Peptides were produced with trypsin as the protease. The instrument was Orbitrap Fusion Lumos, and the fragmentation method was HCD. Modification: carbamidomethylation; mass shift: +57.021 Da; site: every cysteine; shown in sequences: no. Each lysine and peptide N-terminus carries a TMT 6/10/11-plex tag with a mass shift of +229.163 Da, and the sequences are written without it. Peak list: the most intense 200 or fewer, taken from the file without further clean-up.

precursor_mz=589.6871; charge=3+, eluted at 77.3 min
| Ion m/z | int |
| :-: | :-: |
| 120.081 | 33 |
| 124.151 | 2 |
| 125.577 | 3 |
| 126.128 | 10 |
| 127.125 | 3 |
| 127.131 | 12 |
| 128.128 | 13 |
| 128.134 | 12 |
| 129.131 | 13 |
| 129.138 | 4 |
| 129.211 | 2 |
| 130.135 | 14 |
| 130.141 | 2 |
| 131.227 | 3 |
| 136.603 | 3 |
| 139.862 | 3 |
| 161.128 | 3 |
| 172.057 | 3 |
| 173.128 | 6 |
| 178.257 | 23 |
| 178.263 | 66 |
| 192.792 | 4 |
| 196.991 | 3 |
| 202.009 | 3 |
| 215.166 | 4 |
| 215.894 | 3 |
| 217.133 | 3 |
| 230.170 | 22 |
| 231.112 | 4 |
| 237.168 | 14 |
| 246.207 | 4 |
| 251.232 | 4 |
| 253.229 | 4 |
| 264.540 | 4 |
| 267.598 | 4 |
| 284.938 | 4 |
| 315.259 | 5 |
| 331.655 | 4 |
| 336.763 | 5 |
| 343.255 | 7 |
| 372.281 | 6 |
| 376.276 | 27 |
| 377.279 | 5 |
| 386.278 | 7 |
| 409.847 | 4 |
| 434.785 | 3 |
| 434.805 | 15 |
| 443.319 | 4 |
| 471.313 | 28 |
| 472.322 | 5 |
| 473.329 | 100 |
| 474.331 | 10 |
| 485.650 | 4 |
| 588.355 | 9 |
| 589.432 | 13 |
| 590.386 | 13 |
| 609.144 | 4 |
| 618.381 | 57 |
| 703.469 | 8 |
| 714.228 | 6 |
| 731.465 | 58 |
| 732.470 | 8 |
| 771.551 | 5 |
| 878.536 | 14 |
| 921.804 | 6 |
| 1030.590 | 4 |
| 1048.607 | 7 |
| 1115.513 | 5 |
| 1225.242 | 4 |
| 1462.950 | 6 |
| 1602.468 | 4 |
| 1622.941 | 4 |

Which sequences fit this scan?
{"LQFIFTSIDPK": "99%"}

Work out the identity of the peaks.
imm F (120.081) | reporter ion (126.128) | reporter ion (127.125) | reporter ion (127.131) | reporter ion (128.128) | reporter ion (128.134) | reporter ion (129.131) | reporter ion (129.138) | reporter ion (130.135) | reporter ion (130.141) | intact tag (230.170) | y2++ (237.168) | a1 (315.259) | b1 (343.255) | y1 (376.276) | y1 iso1 (377.279) | a2 (443.319) | b2 (471.313) | y2 (473.329) | y2 iso1 (474.331) | b3 (618.381) | a4 (703.469) | b4 (731.465) | b4 iso1 (732.470) | b5 (878.536) | b7-H2O (1048.607)

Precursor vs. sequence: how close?
We calculate m/z 589.6867, so the error is +0.6 ppm.